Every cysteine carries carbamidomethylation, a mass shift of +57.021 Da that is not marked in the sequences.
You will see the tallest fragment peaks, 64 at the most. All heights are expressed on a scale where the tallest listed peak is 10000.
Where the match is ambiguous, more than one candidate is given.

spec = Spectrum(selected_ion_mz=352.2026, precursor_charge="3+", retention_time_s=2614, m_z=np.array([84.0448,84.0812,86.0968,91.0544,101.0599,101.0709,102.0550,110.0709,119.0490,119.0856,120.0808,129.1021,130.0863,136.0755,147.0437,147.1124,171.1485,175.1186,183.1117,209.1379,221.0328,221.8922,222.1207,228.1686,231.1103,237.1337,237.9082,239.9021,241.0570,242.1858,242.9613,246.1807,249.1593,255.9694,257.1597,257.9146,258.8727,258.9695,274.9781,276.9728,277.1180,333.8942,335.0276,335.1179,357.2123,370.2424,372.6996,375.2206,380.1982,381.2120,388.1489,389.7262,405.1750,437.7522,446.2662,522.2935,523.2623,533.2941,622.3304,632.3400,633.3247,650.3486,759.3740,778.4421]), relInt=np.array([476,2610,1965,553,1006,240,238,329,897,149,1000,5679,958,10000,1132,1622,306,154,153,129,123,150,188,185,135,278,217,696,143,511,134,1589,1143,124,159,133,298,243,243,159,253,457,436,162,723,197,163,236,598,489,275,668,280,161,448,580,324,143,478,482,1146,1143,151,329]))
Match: YLKQFEVK
Reliability: near certain
Explained intensity: 76% | Bonds covered: 7 of 7 | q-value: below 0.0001 | Measured neutral mass: 1053.586 Da | Order not fixed by the main ion series: none
Annotation:
84.0448 → immonium E-H2O
84.0812 → immonium K-NH3
86.0968 → immonium L/I
101.0709 → immonium Q
102.0550 → immonium E
120.0808 → immonium F
129.1021 → y1-H2O
130.0863 → y1-NH3
136.0755 → immonium Y
147.1124 → y1
228.1686 → y2-H2O
242.1858 → int LK
246.1807 → y2
249.1593 → a2
257.1597 → int KQ
277.1180 → int FE
357.2123 → y3-H2O
370.2424 → int LKQ
375.2206 → y3
381.2120 → y6-NH3++
389.7262 → y6++
405.1750 → int QFE
437.7522 → y7-NH3++
446.2662 → y7++
522.2935 → y4
632.3400 → y5-H2O
633.3247 → y5-NH3
650.3486 → y5
778.4421 → y6

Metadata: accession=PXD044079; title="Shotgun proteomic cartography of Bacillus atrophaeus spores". The biological source of the sample is Bacillus atrophaeus ATCC 9372. Recorded for this sample: strain: ATCC 9372; material: spores; extract: SDS-PAGE single band, trypsin digest. Cleavage enzyme: trypsin. Instrument of acquisition: Q Exactive HF.